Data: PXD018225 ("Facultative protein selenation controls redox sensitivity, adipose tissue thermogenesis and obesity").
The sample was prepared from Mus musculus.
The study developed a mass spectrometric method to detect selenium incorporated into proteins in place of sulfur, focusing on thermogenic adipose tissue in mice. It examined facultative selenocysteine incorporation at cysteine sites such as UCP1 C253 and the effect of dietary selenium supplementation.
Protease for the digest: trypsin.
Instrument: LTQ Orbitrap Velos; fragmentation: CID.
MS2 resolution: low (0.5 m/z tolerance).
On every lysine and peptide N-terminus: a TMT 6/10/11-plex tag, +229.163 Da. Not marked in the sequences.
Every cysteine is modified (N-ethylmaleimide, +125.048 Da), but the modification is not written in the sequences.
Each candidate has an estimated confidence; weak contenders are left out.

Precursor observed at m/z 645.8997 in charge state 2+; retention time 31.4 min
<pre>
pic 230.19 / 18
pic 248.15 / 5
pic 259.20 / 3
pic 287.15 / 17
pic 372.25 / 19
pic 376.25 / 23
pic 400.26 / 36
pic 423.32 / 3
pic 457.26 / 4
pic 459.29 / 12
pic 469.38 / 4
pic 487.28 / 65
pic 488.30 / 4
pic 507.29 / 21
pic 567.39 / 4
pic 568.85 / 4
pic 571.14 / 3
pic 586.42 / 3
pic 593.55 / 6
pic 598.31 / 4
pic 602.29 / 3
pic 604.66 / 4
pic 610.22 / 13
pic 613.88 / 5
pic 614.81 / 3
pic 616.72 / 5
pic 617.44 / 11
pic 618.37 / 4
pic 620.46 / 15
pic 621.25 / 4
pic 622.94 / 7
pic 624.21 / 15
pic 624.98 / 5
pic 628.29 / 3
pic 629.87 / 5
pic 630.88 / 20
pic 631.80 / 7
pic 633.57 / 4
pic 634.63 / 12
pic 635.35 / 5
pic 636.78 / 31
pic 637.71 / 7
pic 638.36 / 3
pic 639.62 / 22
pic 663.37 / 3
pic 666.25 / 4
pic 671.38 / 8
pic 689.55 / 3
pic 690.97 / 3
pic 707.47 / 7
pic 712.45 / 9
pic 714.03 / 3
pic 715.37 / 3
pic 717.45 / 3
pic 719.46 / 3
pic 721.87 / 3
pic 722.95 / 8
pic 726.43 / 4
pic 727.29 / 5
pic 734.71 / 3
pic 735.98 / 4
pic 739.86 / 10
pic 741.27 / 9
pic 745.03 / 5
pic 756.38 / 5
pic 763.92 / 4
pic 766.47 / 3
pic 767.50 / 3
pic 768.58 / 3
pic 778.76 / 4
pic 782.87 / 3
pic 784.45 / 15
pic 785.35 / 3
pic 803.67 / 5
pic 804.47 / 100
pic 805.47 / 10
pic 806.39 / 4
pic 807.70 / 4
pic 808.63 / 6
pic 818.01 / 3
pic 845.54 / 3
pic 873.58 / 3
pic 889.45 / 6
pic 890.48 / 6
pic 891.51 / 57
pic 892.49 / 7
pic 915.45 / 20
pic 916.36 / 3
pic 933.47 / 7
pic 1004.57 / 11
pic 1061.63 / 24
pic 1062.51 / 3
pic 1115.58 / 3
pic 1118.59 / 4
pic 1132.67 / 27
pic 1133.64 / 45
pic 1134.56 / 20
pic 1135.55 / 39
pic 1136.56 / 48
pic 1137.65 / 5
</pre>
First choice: GLSPSLMK 99%
Mods: only the fixed ones
Elemental formula: C52[13C]8H105N11[15N]2O15S
Share of listed intensity explained: 45%
Backbone bonds with an ion: 7 of 7
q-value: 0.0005
Residues whose order the peaks leave open: none
Annotated peaks:
  376.25 y1
  507.29 y2
  620.46 y3
  707.47 y4
  804.47 y5
  891.51 y6
  1004.57 y7
  287.15 b1
  400.26 b2
  487.28 b3
  671.38 b5
  784.45 b6
  915.45 b7
  873.58 y6-H2O
  766.47 b6-H2O
  259.20 a1
  372.25 a2
  459.29 a3
  636.78 precursor-H2O^2+
  488.30 b3 M+1
  785.35 b6 M+1
  805.47 y5 M+1
  892.49 y6 M+1
  916.36 b7 M+1